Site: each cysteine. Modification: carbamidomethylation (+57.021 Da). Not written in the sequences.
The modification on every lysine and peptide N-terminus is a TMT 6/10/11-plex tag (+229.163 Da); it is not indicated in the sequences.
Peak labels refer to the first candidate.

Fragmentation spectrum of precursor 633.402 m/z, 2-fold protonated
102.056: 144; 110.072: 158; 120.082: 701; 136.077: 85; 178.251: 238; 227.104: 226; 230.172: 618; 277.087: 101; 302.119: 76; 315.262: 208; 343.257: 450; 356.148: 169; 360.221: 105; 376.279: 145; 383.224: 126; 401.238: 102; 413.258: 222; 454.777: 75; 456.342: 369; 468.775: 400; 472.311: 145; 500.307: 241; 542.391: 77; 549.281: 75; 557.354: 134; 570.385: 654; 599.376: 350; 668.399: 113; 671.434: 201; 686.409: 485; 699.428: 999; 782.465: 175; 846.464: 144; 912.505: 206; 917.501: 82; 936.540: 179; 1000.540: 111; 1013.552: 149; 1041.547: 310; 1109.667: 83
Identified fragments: 376.28 -> y1 +K, 343.26 -> b1 +L, 557.35 -> b3 +VD, 315.26 -> a1, 136.08 -> imm(Y), 230.17 -> cleaved tag
Proposed peptide: LVDIYGK
Match probability: 0.45
Other candidates: anything else 0.55
Neutral mass: 1264.789 Da

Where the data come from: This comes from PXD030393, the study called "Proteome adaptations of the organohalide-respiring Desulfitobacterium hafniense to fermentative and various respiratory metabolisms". Sample organism: Desulfitobacterium hafniense DCB-2. Experimental condition: strain: DCB-2; material: cells; extract: OFF-Gel peptide fraction; fraction: 02. The digest was prepared with trypsin. Fragmentation was carried out by HCD, with Orbitrap Fusion Lumos as the instrument.